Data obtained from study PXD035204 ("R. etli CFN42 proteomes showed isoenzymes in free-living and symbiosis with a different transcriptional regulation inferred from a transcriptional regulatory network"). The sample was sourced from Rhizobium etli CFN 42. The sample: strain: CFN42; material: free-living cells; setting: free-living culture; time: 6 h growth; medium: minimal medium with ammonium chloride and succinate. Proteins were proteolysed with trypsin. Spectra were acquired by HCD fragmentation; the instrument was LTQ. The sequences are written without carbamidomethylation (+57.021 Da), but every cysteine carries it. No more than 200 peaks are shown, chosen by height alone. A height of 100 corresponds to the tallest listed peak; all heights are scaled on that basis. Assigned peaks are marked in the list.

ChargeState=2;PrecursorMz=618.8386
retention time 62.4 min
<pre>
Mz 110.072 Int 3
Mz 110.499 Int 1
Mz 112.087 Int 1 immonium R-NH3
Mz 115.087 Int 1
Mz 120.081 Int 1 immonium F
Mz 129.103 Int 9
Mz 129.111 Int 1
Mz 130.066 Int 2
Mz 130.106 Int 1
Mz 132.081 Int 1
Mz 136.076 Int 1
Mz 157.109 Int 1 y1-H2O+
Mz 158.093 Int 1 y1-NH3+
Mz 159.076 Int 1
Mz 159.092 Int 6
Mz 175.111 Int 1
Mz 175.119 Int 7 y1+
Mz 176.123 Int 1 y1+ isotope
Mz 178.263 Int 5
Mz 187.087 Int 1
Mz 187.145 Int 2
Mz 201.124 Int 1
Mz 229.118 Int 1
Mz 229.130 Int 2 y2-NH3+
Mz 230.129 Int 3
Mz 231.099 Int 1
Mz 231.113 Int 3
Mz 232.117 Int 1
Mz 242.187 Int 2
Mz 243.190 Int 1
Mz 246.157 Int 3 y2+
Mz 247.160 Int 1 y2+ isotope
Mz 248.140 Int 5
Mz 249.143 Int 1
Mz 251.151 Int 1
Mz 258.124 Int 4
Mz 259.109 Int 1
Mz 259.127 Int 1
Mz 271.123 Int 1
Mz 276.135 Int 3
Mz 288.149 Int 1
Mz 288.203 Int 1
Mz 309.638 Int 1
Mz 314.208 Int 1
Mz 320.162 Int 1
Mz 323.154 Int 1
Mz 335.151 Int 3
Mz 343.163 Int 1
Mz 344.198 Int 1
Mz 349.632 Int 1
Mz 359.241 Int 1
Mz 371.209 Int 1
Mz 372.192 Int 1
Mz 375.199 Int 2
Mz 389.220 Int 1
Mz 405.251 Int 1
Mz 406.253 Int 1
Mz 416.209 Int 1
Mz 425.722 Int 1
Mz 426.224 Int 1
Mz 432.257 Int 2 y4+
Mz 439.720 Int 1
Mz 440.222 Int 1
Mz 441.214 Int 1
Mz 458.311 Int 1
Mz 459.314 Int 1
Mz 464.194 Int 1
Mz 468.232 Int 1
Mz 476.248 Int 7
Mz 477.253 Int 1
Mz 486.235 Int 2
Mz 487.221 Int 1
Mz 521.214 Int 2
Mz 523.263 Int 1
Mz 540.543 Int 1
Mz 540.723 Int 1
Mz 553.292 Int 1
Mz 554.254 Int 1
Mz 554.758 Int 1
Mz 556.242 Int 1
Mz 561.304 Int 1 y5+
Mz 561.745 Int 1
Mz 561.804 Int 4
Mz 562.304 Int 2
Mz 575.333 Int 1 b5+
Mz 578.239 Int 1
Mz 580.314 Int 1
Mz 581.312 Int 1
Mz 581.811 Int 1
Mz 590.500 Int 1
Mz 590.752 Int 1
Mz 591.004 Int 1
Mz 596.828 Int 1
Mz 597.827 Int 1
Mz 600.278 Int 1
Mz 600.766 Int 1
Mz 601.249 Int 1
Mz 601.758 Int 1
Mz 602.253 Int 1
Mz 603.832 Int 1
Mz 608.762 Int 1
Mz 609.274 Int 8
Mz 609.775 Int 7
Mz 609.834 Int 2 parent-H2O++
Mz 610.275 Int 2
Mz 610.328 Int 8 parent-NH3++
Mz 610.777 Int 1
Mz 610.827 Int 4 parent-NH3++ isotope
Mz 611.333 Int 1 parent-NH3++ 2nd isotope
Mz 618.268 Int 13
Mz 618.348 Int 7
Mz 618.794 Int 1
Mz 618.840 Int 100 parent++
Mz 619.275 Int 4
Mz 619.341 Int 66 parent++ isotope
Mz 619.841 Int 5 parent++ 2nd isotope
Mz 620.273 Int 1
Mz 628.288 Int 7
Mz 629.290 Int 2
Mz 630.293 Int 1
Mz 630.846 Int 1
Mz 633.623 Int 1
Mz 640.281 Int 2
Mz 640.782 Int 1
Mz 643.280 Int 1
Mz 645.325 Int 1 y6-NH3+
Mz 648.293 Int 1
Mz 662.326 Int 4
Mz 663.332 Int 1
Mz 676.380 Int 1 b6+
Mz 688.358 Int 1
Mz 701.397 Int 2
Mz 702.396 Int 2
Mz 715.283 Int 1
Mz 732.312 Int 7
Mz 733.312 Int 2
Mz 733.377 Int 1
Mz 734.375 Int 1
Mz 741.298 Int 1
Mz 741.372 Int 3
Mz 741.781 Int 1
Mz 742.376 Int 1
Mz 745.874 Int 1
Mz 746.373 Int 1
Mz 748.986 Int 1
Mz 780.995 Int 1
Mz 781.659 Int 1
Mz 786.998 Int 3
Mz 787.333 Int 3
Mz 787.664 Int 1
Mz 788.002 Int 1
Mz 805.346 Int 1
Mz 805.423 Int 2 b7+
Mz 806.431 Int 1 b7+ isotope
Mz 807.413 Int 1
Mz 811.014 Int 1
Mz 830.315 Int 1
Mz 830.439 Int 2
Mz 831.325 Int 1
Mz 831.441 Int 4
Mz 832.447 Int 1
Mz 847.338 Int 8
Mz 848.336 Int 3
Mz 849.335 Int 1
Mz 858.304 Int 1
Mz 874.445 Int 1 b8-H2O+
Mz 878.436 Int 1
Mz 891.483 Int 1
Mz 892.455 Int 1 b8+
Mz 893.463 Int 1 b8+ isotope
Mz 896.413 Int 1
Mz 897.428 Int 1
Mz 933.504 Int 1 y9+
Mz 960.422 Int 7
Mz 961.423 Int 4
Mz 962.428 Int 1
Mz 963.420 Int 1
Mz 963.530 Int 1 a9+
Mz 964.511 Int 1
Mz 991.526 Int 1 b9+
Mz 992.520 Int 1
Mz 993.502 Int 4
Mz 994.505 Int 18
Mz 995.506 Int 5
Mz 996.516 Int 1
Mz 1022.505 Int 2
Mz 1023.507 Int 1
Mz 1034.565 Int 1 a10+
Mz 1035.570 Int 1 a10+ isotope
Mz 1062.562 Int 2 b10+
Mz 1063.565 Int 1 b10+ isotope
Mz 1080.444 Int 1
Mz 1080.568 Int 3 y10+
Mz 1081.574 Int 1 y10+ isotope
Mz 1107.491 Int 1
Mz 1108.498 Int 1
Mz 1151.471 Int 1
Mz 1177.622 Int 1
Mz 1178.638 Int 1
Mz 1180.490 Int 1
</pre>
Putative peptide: RFSIATESVAR
ID confidence: 99%
Next best: -
PTMs: none | Elemental formula: C53H89N17O17 | Calculated mass: 1235.6622 Da | Error: +0.3 ppm | Explained intensity: 44% | Neutral mass: 1235.663 Da | Residues the ladder does not order: S3-A5
Likely co-fragmented peptide: QFIDNPGECR [z=2] - 276.135: b2+, 335.151: y2+, 389.220: b3+, 464.194: y3+, 521.214: y4+, 618.268: y5+, 732.312: y6+, 847.338: y7+, 960.422: y8+, 1107.491: y9+